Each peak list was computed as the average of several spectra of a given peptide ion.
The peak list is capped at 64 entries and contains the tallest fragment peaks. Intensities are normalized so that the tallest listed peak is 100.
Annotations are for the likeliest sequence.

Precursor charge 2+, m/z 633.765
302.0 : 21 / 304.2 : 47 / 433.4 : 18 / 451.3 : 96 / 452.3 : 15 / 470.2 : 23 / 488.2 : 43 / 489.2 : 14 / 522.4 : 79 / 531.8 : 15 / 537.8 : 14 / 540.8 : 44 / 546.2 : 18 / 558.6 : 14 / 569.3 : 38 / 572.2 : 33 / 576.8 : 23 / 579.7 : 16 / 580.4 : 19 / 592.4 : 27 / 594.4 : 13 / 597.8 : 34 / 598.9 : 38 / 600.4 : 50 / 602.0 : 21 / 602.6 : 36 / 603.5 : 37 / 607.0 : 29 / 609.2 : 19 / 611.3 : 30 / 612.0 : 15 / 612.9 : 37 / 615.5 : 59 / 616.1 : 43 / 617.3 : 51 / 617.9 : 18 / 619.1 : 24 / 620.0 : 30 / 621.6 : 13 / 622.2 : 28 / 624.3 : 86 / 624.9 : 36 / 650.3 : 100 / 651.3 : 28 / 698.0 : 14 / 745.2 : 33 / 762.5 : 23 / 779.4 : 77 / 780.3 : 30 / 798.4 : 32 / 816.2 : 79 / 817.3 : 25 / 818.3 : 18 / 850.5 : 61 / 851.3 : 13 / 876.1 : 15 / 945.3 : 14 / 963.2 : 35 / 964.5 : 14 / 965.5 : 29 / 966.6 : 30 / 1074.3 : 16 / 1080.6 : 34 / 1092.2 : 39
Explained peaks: y2 +ER (304.2), y3 +F (451.3), y4 +A (522.4), y5 +Q (650.3), y6 +E (779.4), y7 +A (850.5), y8 +D (965.5), y9 +D (1080.6), y9^2 (540.8), b3 +DAD (302.0), b5 +DA (488.2), b6 +E (617.3), b7 +Q (745.2), b8 +A (816.2), b5-H2O (470.2), b9-H2O (945.3), b10-H2O (1074.3), precursor-H2O^2 (624.9), y3 M+1 (452.3), b5 M+1 (489.2), y5 M+1 (651.3), y6 M+1 (780.3), b8 M+1 (817.3)
Sequence: DADDAEQAFER - very strong, 99%
Molecular formula: C51H75N15O23; Monoisotopic mass: 1265.5160 Da; Share of listed intensity explained: 47%; Bond coverage: 8 of 10; Residues the ladder does not order: D1-A2, E10-R11

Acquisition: Taxon: Rattus norvegicus. The fragments were produced by CID. Fragment tolerance: 0.5 m/z.